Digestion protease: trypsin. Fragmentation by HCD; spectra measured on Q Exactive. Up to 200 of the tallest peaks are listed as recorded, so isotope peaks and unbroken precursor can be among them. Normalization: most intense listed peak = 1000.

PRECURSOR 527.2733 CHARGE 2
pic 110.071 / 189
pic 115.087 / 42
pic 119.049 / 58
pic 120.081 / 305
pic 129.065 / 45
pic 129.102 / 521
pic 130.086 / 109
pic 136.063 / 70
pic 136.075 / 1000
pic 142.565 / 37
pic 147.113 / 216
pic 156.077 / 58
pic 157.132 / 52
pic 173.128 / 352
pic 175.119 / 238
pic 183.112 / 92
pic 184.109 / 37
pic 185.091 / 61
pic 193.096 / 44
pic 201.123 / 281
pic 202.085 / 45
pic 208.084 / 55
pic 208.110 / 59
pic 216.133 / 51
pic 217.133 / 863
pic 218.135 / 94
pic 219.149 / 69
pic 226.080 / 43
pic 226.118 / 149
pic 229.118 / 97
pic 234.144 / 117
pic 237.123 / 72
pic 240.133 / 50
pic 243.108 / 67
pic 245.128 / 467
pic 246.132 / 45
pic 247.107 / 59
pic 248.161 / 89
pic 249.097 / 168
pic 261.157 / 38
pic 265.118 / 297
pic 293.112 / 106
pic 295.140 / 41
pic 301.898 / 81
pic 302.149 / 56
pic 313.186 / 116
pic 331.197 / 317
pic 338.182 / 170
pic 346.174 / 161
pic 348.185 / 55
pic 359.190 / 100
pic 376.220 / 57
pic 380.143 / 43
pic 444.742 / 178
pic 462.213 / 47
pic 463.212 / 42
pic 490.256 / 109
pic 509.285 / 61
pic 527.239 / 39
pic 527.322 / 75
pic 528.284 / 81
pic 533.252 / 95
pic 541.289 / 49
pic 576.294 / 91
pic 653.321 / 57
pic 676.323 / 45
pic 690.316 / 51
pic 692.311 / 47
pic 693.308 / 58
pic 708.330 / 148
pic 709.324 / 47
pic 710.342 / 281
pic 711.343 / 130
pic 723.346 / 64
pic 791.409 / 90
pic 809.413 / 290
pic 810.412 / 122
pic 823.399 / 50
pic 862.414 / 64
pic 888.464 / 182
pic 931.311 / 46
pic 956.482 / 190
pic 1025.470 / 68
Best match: PFVGYNQTK
Match confidence: 0.99
Modified residues: none
Theoretical neutral mass: 1052.5291 Da
Precursor error: +2.8 ppm
Backbone bonds with an ion: 8 of 8
Order taken from the database: none
Matched peaks: 120.081 [imm F], 129.102 [y(1)-H2O], 130.086 [y(1)-NH3], 136.075 [imm Y], 147.113 [y(1)], 217.133 [a(2)], 218.135 [a(2)+i], 237.123 [y(4)-NH3^2], 243.108 [int. NQ], 245.128 [b(2)], 246.132 [b(2)+i], 248.161 [y(2)], 359.190 [y(3)-NH3], 376.220 [y(3)], 490.256 [y(4)], 653.321 [y(5)], 693.308 [y(6)-NH3], 710.342 [y(6)], 711.343 [y(6)+i], 791.409 [y(7)-H2O], 809.413 [y(7)], 810.412 [y(7)+i], 956.482 [y(8)]